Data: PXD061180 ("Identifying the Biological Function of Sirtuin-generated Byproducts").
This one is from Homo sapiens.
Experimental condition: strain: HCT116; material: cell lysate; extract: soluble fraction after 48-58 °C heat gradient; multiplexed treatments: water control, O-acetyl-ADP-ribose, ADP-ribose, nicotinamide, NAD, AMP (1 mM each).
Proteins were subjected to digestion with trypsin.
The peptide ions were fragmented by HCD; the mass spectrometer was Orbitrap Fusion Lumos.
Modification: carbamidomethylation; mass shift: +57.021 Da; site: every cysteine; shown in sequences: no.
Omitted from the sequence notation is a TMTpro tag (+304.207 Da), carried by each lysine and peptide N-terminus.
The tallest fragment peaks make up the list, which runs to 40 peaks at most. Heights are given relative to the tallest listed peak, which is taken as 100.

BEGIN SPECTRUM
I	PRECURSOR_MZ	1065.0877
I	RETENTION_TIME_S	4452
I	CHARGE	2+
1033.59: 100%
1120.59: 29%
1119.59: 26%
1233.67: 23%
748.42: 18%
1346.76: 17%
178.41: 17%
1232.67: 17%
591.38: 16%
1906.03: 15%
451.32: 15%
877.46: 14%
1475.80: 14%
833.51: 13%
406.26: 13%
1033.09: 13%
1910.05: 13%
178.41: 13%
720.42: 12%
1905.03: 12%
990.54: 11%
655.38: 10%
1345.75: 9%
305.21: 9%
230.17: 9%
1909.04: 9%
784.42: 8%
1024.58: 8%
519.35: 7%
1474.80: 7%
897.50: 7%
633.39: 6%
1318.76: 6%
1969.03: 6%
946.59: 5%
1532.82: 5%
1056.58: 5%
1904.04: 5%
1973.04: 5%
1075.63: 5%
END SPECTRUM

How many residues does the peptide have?
A total of 13 residues.

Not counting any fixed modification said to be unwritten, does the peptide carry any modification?
Yes. Reportable: oxidation on M12.

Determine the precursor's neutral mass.
Neutral mass = 2 × (m/z − 1.00728) = 2128.161 Da.

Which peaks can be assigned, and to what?
  451.32 y1 +K
  655.38 y3 +GM[Oxidation]
  784.42 y4 +E
  897.50 y5 +I
  406.26 b1 +T
  519.35 b2 +L
  633.39 b3 +N
  748.42 b4 +D
  877.46 b5 +E
  990.54 b6 +L
  1119.59 b7 +E
  1232.67 b8 +I
  1345.75 b9 +I
  1474.80 b10 +E
  591.38 y3-CH4SO
  833.51 y5-CH4SO
  946.59 y6-CH4SO
  1075.63 y7-CH4SO
  720.42 a4
  1033.09 prec-CH4SO(2+)
  1056.58 prec-NH3(2+)
  305.21 whole tag
  1120.59 b7 13C
  1233.67 b8 13C

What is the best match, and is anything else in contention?
TLNDELEIIEGM[Oxidation]K [almost certain]

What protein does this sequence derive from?
60 kDa heat shock protein, mitochondrial (HSPD1, P10809), residues 206 to 218.

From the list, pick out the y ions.
y1, y3, y4 and y5.